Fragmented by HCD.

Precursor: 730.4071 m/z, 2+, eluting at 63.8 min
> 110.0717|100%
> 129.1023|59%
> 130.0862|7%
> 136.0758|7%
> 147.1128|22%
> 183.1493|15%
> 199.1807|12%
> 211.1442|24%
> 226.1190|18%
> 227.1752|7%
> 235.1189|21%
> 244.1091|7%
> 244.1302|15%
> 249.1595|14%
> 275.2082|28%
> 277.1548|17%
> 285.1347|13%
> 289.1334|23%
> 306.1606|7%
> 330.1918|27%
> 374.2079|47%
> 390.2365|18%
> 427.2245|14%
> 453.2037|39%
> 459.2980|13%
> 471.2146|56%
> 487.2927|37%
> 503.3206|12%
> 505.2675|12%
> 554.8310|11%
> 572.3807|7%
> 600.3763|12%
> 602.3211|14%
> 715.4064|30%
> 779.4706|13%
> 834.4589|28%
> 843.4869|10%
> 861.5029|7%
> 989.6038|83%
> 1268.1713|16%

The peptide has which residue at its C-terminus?
K = lysine.

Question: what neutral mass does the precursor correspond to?
First m/z − 1.00728, then × 2: 1458.800 Da.

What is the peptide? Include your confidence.
#1 WFHPLYLLDKK | confident, 99%

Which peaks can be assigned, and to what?
imm H at 110.0717, y1-H2O at 129.1023, y1-NH3 at 130.0862, imm Y at 136.0758, y1 at 147.1128, internal PL-CO at 183.1493, internal LL-CO at 199.1807, internal PL at 211.1442, internal LL at 227.1752, internal HP at 235.1189, internal DK at 244.1302, internal LY-CO at 249.1595, y2 at 275.2082, internal LY at 277.1548, internal FH at 285.1347, a2 at 306.1606, internal PLY at 374.2079, y3 at 390.2365, b3-H2O at 453.2037, b3 at 471.2146, internal PLYL at 487.2927, y4 at 503.3206, internal YLLD at 505.2675, y9-H2O(2+) at 554.8310, internal PLYLL at 600.3763, internal PLYLLD at 715.4064, y6 at 779.4706, y8 at 989.6038

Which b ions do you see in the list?
b3.

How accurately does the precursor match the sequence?
m/z calculated: 730.4085. Resulting error: -1.9 ppm.